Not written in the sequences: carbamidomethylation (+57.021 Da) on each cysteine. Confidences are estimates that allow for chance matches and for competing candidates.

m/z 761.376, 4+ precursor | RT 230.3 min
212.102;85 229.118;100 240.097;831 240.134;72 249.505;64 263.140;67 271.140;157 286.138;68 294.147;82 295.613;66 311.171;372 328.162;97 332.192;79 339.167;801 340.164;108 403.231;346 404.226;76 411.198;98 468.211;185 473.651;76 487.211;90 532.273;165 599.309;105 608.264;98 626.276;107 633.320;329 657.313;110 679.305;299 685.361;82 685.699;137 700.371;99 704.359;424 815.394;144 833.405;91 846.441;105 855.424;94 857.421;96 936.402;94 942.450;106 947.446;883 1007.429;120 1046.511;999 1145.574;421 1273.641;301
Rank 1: QQVEGTAQEAVSAAGAAAQQVVDQATEAGQK isolated at M+1
Probability correct: 0.90
Could also be: none close
PTMs: none
Molecular formula: C124H205N39O50
Theoretical neutral mass: 3040.4697 Da
Taxon: Homo sapiens
Peaks accounted for:
332.192 → y3
403.231 → y4
532.273 → y5
633.320 → y6
704.359 → y7
947.446 → y9
1046.511 → y10
1145.574 → y11
1273.641 → y12
815.394 → y8-NH3
942.450 → y20-NH3^2
240.097 → b2-NH3
339.167 → b3-NH3
468.211 → b4-NH3
626.276 → b6-NH3
229.118 → internal VE
271.140 → internal AAQ
286.138 → internal VEG
328.162 → internal AQQ

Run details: The sample analysed here came from Homo sapiens. Protease for the digest: trypsin. Peptides were fragmented with HCD.